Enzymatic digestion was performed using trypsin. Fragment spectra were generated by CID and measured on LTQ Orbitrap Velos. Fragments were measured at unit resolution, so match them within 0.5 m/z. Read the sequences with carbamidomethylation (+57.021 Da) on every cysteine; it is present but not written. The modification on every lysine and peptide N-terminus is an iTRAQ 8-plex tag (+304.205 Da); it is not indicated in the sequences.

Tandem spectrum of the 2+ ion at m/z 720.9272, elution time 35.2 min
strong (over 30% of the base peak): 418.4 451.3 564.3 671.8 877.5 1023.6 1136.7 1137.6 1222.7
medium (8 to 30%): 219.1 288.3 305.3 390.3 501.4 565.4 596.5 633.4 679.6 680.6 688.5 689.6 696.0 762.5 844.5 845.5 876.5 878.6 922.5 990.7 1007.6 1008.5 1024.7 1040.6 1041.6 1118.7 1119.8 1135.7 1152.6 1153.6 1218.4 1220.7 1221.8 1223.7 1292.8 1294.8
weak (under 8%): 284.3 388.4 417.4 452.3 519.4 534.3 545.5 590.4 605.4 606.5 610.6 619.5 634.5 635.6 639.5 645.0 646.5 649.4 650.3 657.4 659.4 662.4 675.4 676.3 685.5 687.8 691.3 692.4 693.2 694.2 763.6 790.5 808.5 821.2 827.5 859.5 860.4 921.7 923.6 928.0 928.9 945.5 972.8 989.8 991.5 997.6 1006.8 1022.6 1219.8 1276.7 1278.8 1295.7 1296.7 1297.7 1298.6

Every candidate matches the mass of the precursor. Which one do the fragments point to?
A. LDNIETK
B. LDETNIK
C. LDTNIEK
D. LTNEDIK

Choice D (LTNEDIK). A count of matched b and y ions gives 4 for A, 9 for B, 6 for C and 12 for D.

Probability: 99%
Peak labels: {"390.3": "a1", "418.4": "b1", "451.3": "y1", "452.3": "y1 isotope", "501.4": "b2-18", "519.4": "b2", "564.3": "y2", "565.4": "y2 isotope", "605.4": "a3", "633.4": "b3", "634.5": "b3 isotope", "662.4": "y3-17", "679.6": "y3", "680.6": "y3 isotope", "762.5": "b4", "763.6": "b4 isotope", "790.5": "y4-18", "808.5": "y4", "859.5": "b5-18", "877.5": "b5", "878.6": "b5 isotope", "922.5": "y5", "923.6": "y5 isotope", "990.7": "b6", "991.5": "b6 isotope", "1023.6": "y6", "1024.7": "y6 isotope"}